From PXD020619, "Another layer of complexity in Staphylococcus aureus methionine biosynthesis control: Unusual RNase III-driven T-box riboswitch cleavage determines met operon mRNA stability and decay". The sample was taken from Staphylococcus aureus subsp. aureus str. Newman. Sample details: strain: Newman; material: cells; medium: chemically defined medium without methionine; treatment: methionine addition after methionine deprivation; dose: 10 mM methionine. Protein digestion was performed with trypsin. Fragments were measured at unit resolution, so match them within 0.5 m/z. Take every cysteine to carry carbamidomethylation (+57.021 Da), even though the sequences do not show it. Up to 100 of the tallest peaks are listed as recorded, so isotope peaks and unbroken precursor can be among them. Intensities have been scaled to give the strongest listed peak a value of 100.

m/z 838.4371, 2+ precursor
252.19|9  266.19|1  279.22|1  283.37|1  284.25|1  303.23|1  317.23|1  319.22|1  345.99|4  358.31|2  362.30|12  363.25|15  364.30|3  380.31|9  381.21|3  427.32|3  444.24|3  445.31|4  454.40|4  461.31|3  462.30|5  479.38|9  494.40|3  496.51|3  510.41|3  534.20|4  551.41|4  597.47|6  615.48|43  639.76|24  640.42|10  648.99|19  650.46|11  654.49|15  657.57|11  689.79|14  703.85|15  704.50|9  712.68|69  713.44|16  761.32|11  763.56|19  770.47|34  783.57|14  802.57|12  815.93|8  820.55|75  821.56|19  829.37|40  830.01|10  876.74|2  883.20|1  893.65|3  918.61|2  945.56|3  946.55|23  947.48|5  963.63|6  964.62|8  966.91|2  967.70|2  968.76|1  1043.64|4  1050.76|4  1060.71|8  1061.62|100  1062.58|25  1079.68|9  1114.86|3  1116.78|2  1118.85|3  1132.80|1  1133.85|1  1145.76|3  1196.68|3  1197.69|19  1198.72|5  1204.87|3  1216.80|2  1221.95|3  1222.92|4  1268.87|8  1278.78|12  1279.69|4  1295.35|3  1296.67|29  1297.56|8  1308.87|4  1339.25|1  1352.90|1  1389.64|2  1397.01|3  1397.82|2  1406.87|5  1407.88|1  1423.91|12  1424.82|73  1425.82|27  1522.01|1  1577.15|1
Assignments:
| m/z | ion |
|---|---|
| 252.19 | y2 +PK(+8) |
| 380.31 | y3 +Q |
| 479.38 | y4 +V |
| 615.48 | y5 +K(+8) |
| 893.65 | y7 +YD |
| 964.62 | y8 +A |
| 454.40 | b4 |
| 783.57 | b7 +EEA |
| 946.55 | b8 +Y |
| 1061.62 | b9 +D |
| 1197.69 | b10 +K(+8) |
| 1296.67 | b11 +V |
| 648.99 | b11^2 |
| 1424.82 | b12 +Q |
| 362.30 | y3-18 |
| 363.25 | y3-17 |
| 461.31 | y4-18 |
| 462.30 | y4-17 |
| 597.47 | y5-18 |
| 1204.87 | y10-18 |
| 1043.64 | b9-18 |
| 1278.78 | b11-18 |
| 1406.87 | b12-18 |
| 918.61 | a8 |
| 829.37 | p-18^2 |
| 364.30 | y3-17 iso1 |
| 381.21 | y3 iso1 |
| 947.48 | b8 iso1 |
| 1062.58 | b9 iso1 |
| 1198.72 | b10 iso1 |
| 1297.56 | b11 iso1 |
| 1425.82 | b12 iso1 |
Interpretation: GMVR(+10)EEAYDK(+8)VQPK(+8)
Conf.: 0.99
Next best: none
PTMs: a heavy SILAC label on R4, a heavy SILAC label on K10 and a heavy SILAC label on K14
Error: -0.8 ppm
Backbone bonds with an ion: 8 of 13
Protein match: Adenylosuccinate lyase (purB, Q99SX9)
Protein positions: 365-378
Taxon: Staphylococcus aureus
Neutral mass: 1674.860 Da
Order not fixed by the main ion series: G1-R4, P13-K14